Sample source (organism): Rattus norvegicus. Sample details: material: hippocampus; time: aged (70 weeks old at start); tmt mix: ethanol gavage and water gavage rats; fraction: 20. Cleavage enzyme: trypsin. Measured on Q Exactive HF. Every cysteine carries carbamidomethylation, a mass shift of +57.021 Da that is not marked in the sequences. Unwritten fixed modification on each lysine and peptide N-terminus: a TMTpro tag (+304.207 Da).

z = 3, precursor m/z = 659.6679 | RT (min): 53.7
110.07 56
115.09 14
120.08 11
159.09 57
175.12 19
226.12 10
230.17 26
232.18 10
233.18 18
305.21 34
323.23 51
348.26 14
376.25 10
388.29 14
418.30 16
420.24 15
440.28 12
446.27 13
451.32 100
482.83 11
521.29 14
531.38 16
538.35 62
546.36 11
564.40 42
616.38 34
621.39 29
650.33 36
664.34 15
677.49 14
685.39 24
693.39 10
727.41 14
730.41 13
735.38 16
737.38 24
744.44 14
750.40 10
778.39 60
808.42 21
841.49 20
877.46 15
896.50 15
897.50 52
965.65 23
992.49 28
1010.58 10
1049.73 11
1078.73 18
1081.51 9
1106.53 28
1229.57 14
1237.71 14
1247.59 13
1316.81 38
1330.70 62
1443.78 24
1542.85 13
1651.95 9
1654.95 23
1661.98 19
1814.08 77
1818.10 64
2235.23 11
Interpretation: DTEQVDNWM[Oxidation]SK
Estimated probability: 0.99
Competing matches: none
Modifications: oxidation on M9
Monoisotopic mass: 1975.9806 Da
Precursor error: +0.6 ppm
Backbone bonds with an ion: 10 of 10
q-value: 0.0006
Residues the ladder does not order: none
Fragment annotation: Imm-W = 159.09, intact tag = 305.21, b1 = 420.24, y1 = 451.32, b2 = 521.29, y2 = 538.35, y3-CH4SO = 621.39, b3 = 650.33, y8^2+ = 664.34, y3 = 685.39, a4 = 750.40, b4 = 778.39, b5 = 877.46, b6 = 992.49, b7 = 1106.53